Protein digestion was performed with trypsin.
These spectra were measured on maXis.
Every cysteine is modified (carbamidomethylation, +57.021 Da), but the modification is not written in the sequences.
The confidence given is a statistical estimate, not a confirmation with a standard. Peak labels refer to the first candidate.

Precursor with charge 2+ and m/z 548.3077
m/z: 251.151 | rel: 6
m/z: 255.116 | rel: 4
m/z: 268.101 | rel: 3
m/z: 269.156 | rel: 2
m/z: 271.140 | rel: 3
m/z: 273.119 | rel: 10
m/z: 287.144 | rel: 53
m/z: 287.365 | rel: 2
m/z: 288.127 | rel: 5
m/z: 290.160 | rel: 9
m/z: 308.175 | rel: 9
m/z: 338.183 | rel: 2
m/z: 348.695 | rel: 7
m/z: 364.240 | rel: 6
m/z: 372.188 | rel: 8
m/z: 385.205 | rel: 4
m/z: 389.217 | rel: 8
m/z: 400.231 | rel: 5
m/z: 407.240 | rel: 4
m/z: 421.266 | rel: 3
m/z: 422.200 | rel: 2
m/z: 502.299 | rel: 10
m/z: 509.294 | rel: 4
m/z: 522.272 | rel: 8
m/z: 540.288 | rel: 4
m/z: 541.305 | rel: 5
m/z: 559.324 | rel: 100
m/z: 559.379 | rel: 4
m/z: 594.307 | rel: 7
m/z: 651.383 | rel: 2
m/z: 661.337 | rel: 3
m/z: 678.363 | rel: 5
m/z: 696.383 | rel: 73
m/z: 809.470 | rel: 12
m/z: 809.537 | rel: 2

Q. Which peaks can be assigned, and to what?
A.
251.151  int LH
273.119  y2-NH3
287.144  b2
308.175  int LHG
348.695  y6++
372.188  y3-NH3
389.217  y3
400.231  b3
407.240  int HGLV
502.299  y4
559.324  y5
594.307  b5
696.383  y6
809.470  y7

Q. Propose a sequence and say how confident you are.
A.
  [+42.0106]-MLLHGLVDR, firm, 99%

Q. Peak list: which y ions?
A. y3, y4, y5, y6 and y7.

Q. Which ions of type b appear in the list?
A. b2, b3 and b5.

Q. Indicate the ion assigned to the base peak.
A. m/z 559.324, ion y5, the last 5 residues (GLVDR), charge 1+.

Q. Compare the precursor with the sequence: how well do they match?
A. Theory gives m/z 548.3026; the error is then +9.3 ppm.